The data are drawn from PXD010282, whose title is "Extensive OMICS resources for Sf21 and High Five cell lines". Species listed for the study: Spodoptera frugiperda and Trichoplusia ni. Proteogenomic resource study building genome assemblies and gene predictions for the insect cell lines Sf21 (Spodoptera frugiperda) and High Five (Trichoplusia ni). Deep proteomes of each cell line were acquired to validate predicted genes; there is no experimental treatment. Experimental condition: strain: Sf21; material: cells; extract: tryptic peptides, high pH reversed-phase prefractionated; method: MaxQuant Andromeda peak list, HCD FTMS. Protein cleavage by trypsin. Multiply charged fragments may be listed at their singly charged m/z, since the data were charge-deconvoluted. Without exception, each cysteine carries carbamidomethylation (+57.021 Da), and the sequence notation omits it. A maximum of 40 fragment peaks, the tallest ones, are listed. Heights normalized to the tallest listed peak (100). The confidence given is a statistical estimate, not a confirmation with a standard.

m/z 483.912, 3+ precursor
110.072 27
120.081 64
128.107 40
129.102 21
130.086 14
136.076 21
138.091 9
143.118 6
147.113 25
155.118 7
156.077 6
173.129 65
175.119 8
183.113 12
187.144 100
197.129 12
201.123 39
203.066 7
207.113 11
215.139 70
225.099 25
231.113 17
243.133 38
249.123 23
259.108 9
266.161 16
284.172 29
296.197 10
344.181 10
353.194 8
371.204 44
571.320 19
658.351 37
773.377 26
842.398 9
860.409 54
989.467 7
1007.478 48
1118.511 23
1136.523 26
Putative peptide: VTIEFSDSSISHK, probability 99%
PTMs: none; Molecular formula: C63H100N16O23; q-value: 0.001; Protein match: Ribonuclease P protein subunit p30 (LOC118268496, A0A2H1WQR8); Location: 82-94; Observed mass: 1448.714 Da; Order not fixed by the main ion series: V1-T2, S9-I10
Fragment assignments: y1 = 147.113 | y2 = 284.172 | y3 = 371.204 | y5 = 571.320 | y6 = 658.351 | y7 = 773.377 | y8 = 860.409 | y9 = 1007.478 | y10 = 1136.523 | b2 = 201.123 | y1-H2O = 129.102 | y1-NH3 = 130.086 | y2-H2O = 266.161 | y3-H2O = 353.194 | y8-H2O = 842.398 | y9-H2O = 989.467 | y10-H2O = 1118.511 | b2-H2O = 183.113 | b3-H2O = 296.197 | a2 = 173.129 | internal TI-CO = 187.144 | internal TI-H2O = 197.129 | internal SD = 203.066 | internal TI = 215.139 | internal SH = 225.099 | internal IE = 243.133 | internal TIE = 344.181 | imm(H) = 110.072 | imm(F) = 120.081